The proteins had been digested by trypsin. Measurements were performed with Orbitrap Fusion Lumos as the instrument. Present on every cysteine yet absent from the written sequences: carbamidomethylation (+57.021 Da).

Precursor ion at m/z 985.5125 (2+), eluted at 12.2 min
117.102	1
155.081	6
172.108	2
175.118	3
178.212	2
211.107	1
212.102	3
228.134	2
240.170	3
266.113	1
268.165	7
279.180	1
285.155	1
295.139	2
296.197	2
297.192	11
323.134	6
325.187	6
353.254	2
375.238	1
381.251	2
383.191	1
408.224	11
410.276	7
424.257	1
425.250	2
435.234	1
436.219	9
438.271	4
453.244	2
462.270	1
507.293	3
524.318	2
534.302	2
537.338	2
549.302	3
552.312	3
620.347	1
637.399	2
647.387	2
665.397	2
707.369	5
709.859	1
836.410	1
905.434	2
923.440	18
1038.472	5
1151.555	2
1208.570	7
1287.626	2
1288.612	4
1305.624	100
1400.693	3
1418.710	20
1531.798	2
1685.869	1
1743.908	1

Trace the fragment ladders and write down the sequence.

The neutral mass is 1969.010 Da for the 2+ precursor at m/z 985.5125.

y series, read from the C-terminus, starting from water plus a proton (19.018):
y1 175.118: +156.100 = R
y3 375.238: +200.120 = maybe L/I + S, or T + V; order not shown
y4 462.270: +87.032 = S
y5 549.302: +87.032 = S
y7 707.369: +158.067 = maybe A + S, or G + T; order not shown
y8 836.410: +129.041 = E
y9 923.440: +87.030 = S
y10 1038.472: +115.032 = D
y11 1151.555: +113.083 = L/I
y12 1208.570: +57.015 = G
y13 1305.624: +97.054 = P
y14 1418.710: +113.086 = L/I
y15 1531.798: +113.088 = L/I
y17 1685.869: +154.071 = maybe G + P; order not shown
Beyond the last y ion, up to the whole peptide (MH+): 284.15 = maybe Q + R; order not shown

b series from the N-terminal end, starting value H+ (1.007):
b2 228.134: +227.127 = maybe A + R, or L/I + N, or Q + V; order not shown
b3 285.155: +57.021 = G
b ion 552.312: +267.157 = an unassigned stretch
b ion 665.397: +113.085 = L/I

Partial sequence: <227.127>G<154.071>LLPGLDSE<158.067>SS<200.120>R. I and L are not distinguished.

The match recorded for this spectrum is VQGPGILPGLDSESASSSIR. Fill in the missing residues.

Gap 227.127 -> VQ (227.127)
Gap 154.071 -> PG (154.074)
Gap 158.067 -> SA (158.069)
Gap 200.120 -> SI (200.116)
Total: 1969.012 Da calculated, 1969.010 Da from the precursor.

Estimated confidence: secure
Peak identities: 1305.624 [y13]; 1418.710 [y14]; 923.440 [y9]; 1208.570 [y12]; 268.165 [int PGI]; 325.187 [int GPGI]; 155.081 [int GP]; 1038.472 [y10]; 707.369 [y7]; 1288.612 [y13-NH3]; 549.302 [y5]; 552.312 [b6]; 175.118 [y1]; 212.102 [int GPG]; 1400.693 [y14-H2O]; 524.318 [a6]; 1287.626 [y13-H2O]; 228.134 [b2]; 1151.555 [y11]; 534.302 [b6-H2O]; 381.251 [int PGIL]; 1531.798 [y15]; 905.434 [y9-H2O]; 647.387 [b7-H2O]; 637.399 [a7]; 665.397 [b7]; 383.191 [int PGLD]; 285.155 [b3]; 1685.869 [y17]; 709.859 [y14++]; 211.107 [b2-NH3]; 462.270 [y4]; 375.238 [y3]; 836.410 [y8]